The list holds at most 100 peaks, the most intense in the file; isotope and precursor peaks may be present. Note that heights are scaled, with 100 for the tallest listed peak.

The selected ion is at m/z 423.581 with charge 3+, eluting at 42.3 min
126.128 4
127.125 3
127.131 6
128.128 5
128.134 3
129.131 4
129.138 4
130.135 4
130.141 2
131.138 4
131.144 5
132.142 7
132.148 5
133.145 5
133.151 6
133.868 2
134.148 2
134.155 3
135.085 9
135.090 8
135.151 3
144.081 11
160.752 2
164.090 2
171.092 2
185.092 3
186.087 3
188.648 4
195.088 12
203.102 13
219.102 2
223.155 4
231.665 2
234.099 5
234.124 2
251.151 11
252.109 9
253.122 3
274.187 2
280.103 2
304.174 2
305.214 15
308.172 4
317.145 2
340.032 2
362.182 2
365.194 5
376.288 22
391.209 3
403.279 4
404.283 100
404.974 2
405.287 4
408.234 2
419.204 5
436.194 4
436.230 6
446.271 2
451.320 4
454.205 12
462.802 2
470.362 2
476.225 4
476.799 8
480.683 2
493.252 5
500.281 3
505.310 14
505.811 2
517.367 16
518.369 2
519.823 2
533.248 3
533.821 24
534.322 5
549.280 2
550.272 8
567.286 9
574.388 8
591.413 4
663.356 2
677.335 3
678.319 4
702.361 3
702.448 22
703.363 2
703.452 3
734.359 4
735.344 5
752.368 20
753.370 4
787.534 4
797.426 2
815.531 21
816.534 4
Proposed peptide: (tmtpro)-VLGQLHGGPS
How sure: 99%
PTMs: a TMTpro tag on the N-terminus
Measured neutral mass: 1267.721 Da
Peptide ends: one end was not made by the enzyme
Residues whose order the peaks leave open: P9-S10
Fragment ions: 126.128 reporter; 127.125 reporter; 127.131 reporter; 128.128 reporter; 128.134 reporter; 129.131 reporter; 129.138 reporter; 130.135 reporter; 130.141 reporter; 131.138 reporter; 131.144 reporter; 132.142 reporter; 132.148 reporter; 133.145 reporter; 133.151 reporter; 134.148 reporter; 134.155 reporter; 135.151 reporter; 185.092 y2-H2O; 186.087 int GQ; 195.088 int HG; 203.102 y2; 223.155 int LH-CO; 251.151 int LH; 252.109 int HGG; 305.214 intact tag; 308.172 int LHG; 317.145 y4; 365.194 int LHGG; 376.288 a1; 404.283 b1; 405.287 b1 isotope; 436.194 y5-H2O; 436.230 int GQLH; 454.205 y5; 476.799 b6++; 505.310 b7++; 505.811 b7++ isotope; 517.367 b2; 518.369 b2 isotope; 533.821 b8++; 534.322 b8++ isotope; 549.280 y6-H2O; 567.286 y6; 574.388 b3; 677.335 y7-H2O; 678.319 y7-NH3; 702.448 b4; 703.452 b4 isotope; 734.359 y8-H2O; 735.344 y8-NH3; 752.368 y8; 753.370 y8 isotope; 787.534 a5; 815.531 b5; 816.534 b5 isotope

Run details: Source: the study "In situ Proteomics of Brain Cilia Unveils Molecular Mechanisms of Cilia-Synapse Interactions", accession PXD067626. This one is from Mus musculus. Sample conditions: extract: streptavidin-enriched biotinylated proteins; fraction: fraction 8. The digesting enzyme was trypsin. For these spectra the fragmentation method was HCD.